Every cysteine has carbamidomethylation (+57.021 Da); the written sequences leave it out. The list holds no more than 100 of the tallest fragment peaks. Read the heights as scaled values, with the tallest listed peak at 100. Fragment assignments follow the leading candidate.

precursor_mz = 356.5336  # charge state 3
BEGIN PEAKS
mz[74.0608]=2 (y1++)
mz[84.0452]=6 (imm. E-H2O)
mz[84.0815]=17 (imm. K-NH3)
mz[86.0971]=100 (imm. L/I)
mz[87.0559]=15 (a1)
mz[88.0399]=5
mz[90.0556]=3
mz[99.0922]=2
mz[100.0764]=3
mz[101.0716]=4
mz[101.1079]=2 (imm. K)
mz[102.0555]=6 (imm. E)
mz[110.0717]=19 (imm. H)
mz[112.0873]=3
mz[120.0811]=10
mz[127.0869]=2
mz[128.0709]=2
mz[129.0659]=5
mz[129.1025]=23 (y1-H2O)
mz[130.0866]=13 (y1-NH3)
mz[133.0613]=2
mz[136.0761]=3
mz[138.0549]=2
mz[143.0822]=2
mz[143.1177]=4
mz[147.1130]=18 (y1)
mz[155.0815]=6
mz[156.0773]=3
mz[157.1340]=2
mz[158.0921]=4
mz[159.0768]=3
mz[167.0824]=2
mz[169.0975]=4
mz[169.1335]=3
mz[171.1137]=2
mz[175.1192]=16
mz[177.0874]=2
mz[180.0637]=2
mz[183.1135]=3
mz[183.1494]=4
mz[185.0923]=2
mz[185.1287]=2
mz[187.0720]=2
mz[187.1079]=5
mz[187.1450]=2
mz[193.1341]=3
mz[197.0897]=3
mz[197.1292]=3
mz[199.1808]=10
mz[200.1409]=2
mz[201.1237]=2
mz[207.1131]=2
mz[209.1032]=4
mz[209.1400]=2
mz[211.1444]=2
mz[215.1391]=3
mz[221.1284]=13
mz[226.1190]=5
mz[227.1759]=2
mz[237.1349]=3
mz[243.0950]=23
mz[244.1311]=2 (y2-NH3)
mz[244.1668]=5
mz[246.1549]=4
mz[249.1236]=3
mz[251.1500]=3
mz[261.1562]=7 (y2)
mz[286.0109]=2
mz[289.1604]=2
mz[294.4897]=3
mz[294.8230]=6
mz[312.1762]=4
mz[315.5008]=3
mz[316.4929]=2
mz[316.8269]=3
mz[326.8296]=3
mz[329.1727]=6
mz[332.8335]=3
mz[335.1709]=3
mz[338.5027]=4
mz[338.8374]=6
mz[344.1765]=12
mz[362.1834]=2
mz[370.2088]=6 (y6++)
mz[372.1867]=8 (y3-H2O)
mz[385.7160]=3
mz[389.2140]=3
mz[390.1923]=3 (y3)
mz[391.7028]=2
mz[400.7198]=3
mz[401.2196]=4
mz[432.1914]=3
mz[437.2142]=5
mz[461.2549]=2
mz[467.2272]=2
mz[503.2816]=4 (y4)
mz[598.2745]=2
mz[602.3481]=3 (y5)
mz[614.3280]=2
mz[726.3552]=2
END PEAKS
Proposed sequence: NTLHVIENK (high)
Molecular formula: C46H78N14O15 | Calculated mass: 1066.5771 Da | Error: +1.7 ppm | Taxon: Caenorhabditis elegans

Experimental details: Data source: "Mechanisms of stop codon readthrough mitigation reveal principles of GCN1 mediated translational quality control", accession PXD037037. Organisms in this study: Caenorhabditis elegans and Homo sapiens. For digestion, trypsin was used. Recorded with HCD fragmentation (instrument: Q Exactive HF).